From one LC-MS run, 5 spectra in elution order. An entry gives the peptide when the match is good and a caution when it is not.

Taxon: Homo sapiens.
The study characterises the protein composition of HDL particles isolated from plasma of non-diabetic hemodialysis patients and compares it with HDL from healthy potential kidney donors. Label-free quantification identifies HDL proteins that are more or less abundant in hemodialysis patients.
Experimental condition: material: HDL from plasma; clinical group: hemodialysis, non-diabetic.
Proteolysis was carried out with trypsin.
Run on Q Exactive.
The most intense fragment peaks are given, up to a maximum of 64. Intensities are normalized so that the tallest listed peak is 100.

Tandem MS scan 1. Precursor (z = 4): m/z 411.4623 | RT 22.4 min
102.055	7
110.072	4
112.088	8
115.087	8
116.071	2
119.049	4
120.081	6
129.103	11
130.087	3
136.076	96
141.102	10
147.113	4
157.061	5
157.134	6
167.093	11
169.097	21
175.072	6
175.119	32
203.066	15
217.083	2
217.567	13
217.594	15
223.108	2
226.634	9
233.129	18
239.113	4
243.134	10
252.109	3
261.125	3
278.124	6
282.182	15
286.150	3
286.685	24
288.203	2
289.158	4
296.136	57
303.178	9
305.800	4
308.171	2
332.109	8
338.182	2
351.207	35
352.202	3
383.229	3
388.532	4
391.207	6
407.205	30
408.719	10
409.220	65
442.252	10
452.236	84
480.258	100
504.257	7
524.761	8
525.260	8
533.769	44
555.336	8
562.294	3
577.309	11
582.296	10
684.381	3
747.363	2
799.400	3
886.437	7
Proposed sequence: (+57.02)-THLAPYSDELRQR
Estimated probability: 0.50
Lower-ranked matches: TH(+57.02)LAPYSDELRQR - 0.20
The doubt is over which residue is modified.
Interpreted peaks, taking the likeliest candidate: 480.258 b4; 136.076 imm(Y); 452.236 y7^2; 409.220 b3; 296.136 b2; 533.769 y8^2; 351.207 y5^2; 175.119 y1; 407.205 parent-NH3^4; 286.685 y4^2; 169.097 internal-AP; 233.129 internal-PY-CO; 282.182 internal-LAP; 203.066 internal-SD; 577.309 b5; 243.134 internal-EL; 582.296 y9^2; 408.719 y6^2; 442.252 y3-NH3; 141.102 internal-AP-CO; 303.178 y2; 525.260 y8-NH3^2; 555.336 y4-NH3; 524.761 y8-H2O^2; 332.109 internal-SDE; 112.088 imm(R-NH3); 102.055 imm(E); 886.437 y7-NH3; 391.207 b3-H2O; 278.124 b2-H2O; 175.072 internal-SD-CO; 110.072 imm(H); 388.532 y9^3; 289.158 b5^2; 684.381 y5-NH3; 799.400 y6-NH3; 261.125 internal-PY; 286.150 y2-NH3

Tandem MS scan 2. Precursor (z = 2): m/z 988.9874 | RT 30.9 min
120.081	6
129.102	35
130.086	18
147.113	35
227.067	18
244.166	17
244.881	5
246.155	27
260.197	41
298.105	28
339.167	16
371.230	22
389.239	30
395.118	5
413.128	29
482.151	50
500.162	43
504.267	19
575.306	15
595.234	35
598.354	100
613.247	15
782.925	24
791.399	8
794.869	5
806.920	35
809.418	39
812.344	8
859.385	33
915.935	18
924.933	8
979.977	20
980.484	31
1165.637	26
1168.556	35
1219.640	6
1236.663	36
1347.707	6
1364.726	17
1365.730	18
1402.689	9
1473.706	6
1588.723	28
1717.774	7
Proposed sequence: EN(-17.03)ADSLQASLRPHADELK
Estimated probability: 0.75
Lower-ranked matches: none found
Interpreted peaks: 482.151 b5-H2O; 500.162 b5; 260.197 y2; 809.418 y7; 1236.663 y11; 147.113 y1; 1168.556 b11; 129.102 y1-H2O; 595.234 b6-H2O; 859.385 b16^2; 980.484 parent-NH3^2; 389.239 y3; 413.128 b4; 1588.723 b15; 298.105 b3; 1165.637 y10; 782.925 y14^2; 371.230 y3-H2O; 979.977 parent-H2O^2; 504.267 y4; 130.086 y1-NH3; 915.935 b17^2; 227.067 b2; 1365.730 y12 iso1; 1364.726 y12; 613.247 b6; 575.306 y5; 1402.689 b13; 791.399 y7-H2O; 812.344 b8; 1717.774 b16; 1219.640 y11-NH3; 1347.707 y12-NH3; 1473.706 b14; 794.869 b15^2; 395.118 b4-H2O

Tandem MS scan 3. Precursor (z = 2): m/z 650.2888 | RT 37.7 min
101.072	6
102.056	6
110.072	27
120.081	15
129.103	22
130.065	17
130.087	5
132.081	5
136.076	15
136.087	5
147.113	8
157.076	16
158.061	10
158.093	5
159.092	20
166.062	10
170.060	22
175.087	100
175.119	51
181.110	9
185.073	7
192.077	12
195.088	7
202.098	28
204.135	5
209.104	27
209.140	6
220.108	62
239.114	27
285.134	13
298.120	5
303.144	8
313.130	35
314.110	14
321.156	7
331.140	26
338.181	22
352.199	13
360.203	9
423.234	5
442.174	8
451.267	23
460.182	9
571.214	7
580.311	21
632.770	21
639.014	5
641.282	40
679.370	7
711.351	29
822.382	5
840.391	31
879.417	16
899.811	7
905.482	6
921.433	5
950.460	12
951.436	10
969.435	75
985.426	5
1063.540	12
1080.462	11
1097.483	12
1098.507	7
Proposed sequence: W(+15.99)QEEMELYR
Estimated probability: 0.75
Lower-ranked matches: none found
Interpreted peaks: 175.087 a1; 969.435 y7; 175.119 y1; 641.282 parent-H2O^2; 313.130 b2-H2O; 840.391 y6; 711.351 y5; 331.140 b2; 451.267 y3; 338.181 y2; 580.311 y4; 159.092 imm(W); 136.076 imm(Y); 314.110 b2-NH3; 1080.462 y8-NH3; 460.182 b3; 442.174 b3-H2O; 303.144 a2; 321.156 y2-NH3; 571.214 b4-H2O; 101.072 imm(Q); 102.056 imm(E); 822.382 y6-H2O; 158.093 y1-NH3

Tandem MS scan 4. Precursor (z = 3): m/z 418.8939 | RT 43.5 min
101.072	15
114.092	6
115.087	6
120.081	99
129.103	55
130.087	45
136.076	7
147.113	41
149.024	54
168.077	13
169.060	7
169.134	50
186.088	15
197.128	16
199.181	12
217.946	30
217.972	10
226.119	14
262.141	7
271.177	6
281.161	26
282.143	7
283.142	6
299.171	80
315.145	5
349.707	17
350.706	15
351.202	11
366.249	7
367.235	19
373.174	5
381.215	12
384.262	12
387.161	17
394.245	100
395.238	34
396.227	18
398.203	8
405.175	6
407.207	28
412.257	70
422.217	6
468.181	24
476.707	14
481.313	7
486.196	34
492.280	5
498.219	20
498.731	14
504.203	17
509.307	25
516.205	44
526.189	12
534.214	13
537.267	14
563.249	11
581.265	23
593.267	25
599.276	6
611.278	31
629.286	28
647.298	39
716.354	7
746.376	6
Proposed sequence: QGLLPVLESFK with an aluminium ion in place of three protons (+23.958 Da) (unlocalised)
Estimated probability: 0.90
Lower-ranked matches: none found
Protein's organism: Homo sapiens
Interpreted peaks: 394.245 b4-H2O; 120.081 imm(F); 299.171 b3; 412.257 b4; 129.103 y1-H2O; 169.134 internal-PV-CO; 130.087 y1-NH3; 516.205 y4-H2O; 147.113 y1; 647.298 y5; 629.286 y5-H2O; 281.161 b3-H2O; 509.307 b5; 197.128 internal-PV; 186.088 b2; 101.072 a1; 168.077 b2-H2O; 534.214 y4; 381.215 y3; 384.262 a4; 169.060 b2-NH3; 481.313 a5; 282.143 b3-NH3; 746.376 y6; 271.177 a3; 422.217 y7^2; 492.280 b5-NH3; 315.145 y5-H2O^2

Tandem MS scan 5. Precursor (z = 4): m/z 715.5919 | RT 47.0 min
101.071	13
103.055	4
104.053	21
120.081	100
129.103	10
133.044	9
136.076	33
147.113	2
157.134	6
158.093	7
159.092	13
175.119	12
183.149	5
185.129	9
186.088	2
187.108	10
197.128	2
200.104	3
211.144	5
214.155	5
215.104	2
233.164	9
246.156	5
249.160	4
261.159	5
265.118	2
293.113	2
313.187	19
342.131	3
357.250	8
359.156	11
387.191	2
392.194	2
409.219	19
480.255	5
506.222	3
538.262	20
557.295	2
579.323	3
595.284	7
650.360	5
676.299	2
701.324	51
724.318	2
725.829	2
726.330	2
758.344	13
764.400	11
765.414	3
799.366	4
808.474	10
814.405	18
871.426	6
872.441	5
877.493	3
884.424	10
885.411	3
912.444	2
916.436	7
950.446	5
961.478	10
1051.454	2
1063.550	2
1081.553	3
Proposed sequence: DVC(+57.02)KNYAEAK(+57.02)DVFLGMFLYEYAR
Estimated probability: 0.40
Lower-ranked matches: DVC(+57.02)KNYAEAKD(+57.02)VFLGMFLYEYAR - 0.20; DVC(+57.02)K(+57.02)NYAEAKDVFLGMFLYEYAR - 0.05
The doubt is over which residue is modified.
Interpreted peaks, taking the likeliest candidate: 120.081 imm(F); 701.324 y5; 136.076 imm(Y); 104.053 imm(M); 538.262 y4; 409.219 y3; 814.405 y6; 175.119 y1; 187.108 a2; 884.424 b15^2; 961.478 y7; 133.044 imm(C(cam)); 233.164 internal-FL-CO; 158.093 y1-NH3; 261.159 internal-FL; 246.156 y2; 799.366 b13^2; 265.118 internal-YE-CO; 215.104 b2; 1051.454 b9; 726.330 b12^2 iso1; 293.113 internal-YE; 392.194 y3-NH3; 676.299 b11^2; 725.829 b12^2